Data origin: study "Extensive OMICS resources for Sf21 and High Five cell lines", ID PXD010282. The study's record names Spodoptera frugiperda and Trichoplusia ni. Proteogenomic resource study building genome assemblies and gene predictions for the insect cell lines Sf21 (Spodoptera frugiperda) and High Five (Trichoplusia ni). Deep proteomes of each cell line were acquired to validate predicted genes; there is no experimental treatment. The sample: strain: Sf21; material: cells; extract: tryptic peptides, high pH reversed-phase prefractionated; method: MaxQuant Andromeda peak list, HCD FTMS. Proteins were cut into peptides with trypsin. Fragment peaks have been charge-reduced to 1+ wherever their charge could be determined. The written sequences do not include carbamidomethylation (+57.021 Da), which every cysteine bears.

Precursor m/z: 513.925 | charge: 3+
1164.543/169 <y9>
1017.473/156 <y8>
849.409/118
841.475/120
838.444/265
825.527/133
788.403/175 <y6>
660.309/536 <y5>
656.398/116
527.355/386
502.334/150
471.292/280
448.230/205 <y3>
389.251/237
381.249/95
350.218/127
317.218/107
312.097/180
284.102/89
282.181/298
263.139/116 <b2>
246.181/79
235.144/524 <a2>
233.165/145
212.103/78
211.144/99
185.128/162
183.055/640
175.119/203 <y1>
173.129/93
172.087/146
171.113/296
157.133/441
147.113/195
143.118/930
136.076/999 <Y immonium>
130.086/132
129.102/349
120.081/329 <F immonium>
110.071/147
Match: YVIFNDKPDSWR
Assignment confidence: 99%
PTMs: none | Elemental formula: C72H102N18O20 | Bonds covered: 7 of 11 | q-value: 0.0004 | Protein match: SFRICE_004269 (SFRICE_004269, A0A2H1VTJ1) | Location: 282-293 | Organism: Spodoptera frugiperda | Residues whose order the peaks leave open: Y1-V2, N5-D6, P8-D9, S10-W11